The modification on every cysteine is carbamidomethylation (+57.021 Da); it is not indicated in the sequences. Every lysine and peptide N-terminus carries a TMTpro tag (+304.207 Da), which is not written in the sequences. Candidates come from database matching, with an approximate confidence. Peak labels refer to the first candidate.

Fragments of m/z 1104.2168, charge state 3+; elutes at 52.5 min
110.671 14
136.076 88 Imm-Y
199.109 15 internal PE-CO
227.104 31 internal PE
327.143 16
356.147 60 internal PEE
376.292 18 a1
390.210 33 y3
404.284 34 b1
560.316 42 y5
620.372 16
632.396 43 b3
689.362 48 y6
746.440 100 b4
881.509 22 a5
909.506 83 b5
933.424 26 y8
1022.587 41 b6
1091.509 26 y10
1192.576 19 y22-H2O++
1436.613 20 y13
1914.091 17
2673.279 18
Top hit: VLDNYLTSPLPEEVDETSAEDEGISQR (probable, 90%)
Mods: only the fixed ones; Chemical formula: C135[13C]7H225N33[15N]2O55; Calculated monoisotopic mass: 3309.6061 Da; Mass error: +6.8 ppm; Share of listed intensity explained: 90%; Bond coverage: 11 of 26; Taxon: Mus musculus

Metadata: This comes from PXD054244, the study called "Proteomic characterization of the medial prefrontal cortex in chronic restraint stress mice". Sampled organism(s): Mus musculus. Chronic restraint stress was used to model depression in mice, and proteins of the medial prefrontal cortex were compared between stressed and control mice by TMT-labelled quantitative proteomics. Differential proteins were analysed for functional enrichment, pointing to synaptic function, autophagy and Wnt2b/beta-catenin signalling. The sample: material: medial prefrontal cortex. The protease here was trypsin. The measurements were made on Orbitrap Fusion Lumos.